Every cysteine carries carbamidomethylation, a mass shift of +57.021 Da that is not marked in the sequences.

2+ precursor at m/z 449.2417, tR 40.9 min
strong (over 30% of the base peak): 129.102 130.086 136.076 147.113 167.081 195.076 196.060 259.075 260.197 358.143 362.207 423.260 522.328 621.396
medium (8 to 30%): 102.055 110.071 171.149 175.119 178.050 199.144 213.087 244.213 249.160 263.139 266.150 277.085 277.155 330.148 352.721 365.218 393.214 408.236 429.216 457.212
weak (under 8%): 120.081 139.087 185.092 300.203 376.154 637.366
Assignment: EM(+15.99)VVYIK
Reliability: very high, 99%
Elemental formula: C41H68N8O12S | Theoretical neutral mass: 896.4677 Da | Error: +1.2 ppm | Cleavages seen: 5 of 6 | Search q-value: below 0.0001 | Protein's organism: Entamoeba histolytica | Precursor neutral mass: 896.469 Da | Order not shown by the fragments: E1-M2
Labelled peaks:
102.055 → a1
129.102 → y1-18
130.086 → y1-17
136.076 → imm(Y)
147.113 → y1
171.149 → internal VV-28
199.144 → internal VV
213.087 → b2-64
249.160 → internal YI-28
259.075 → b2-18
260.197 → y2
263.139 → internal VY
277.085 → b2
277.155 → internal YI
358.143 → b3-18
362.207 → internal VVY
376.154 → b3
423.260 → y3
457.212 → b4-18
522.328 → y4
621.396 → y5

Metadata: Taxon: Entamoeba histolytica HM-1:IMSS. Recorded for this sample: strain: HM-1:IMSS; material: trophozoites; genotype: HA-EhRacM overexpression; treatment: DSP crosslinking; medium: BIS medium; extract: anti-HA co-immunoprecipitation eluate. Proteins were digested with trypsin. Measured on Orbitrap Fusion Lumos.